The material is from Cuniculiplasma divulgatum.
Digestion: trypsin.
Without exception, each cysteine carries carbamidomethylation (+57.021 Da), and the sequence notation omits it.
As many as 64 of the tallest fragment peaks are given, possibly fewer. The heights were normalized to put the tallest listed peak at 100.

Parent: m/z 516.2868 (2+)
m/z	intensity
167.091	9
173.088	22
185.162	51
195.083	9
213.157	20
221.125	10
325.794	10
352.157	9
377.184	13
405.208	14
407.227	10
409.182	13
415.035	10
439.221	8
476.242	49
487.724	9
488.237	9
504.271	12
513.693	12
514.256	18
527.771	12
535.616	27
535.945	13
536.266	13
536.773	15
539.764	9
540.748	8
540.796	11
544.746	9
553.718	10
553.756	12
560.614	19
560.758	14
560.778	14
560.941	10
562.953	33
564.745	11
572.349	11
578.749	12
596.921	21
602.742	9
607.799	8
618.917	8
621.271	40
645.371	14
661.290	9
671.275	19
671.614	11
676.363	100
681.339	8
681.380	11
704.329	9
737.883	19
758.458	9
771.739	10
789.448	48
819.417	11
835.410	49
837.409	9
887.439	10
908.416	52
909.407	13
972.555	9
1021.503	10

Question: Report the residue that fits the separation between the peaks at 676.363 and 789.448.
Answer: gap=113.085; residue=leucine or isoleucine (L/I); residue mass=113.084

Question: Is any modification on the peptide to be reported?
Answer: No modifications to list.

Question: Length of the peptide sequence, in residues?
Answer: Length: 9 residues.

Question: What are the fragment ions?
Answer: 405.208 (y3); 476.242 (y4); 676.363 (y6); 789.448 (y7)

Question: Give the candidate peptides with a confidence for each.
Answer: ELISLATER - very high

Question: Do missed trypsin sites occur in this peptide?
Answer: There are none.

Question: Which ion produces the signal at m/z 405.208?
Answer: That peak, m/z 405.208, is y3: the last 3 residues (TER), charge 1+.

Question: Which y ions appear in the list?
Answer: y3, y4, y6 and y7.

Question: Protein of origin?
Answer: Oxidoreductase (CPM_0861, A0A1R4A6V9), residues 102 to 110; it is shared, with other genes numbering 1.